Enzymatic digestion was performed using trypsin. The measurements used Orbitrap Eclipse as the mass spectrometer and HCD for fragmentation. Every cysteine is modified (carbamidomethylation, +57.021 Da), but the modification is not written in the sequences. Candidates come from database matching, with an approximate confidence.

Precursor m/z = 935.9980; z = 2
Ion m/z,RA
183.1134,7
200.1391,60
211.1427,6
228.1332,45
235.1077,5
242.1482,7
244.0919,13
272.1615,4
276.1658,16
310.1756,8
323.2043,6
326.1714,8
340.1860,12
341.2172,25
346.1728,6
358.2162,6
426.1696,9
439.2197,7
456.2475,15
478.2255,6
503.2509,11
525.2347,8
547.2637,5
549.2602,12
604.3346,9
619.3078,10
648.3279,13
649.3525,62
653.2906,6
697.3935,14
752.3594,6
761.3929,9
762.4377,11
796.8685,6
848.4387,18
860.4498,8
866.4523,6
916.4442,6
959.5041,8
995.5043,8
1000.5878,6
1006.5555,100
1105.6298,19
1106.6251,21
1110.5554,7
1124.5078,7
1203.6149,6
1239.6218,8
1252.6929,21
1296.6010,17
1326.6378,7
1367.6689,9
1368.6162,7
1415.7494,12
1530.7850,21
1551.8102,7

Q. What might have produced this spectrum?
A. NLIDYFVPFLPLEYK [confident]

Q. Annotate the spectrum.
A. 200.1391 -> a2; 211.1427 -> internal LP; 228.1332 -> b2; 310.1756 -> y2; 323.2043 -> b3-18; 340.1860 -> internal PLE; 341.2172 -> b3; 439.2197 -> y3; 456.2475 -> b4; 503.2509 -> internal PLEY; 525.2347 -> internal DYFV; 619.3078 -> b5; 649.3525 -> y5; 697.3935 -> internal PFLPLE; 762.4377 -> y6; 1006.5555 -> y8; 1105.6298 -> y9; 1106.6251 -> y9+i; 1252.6929 -> y10; 1415.7494 -> y11; 1530.7850 -> y12

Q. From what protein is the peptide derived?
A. Torsin (Tor1a, G3IGZ7), residues 262 to 276.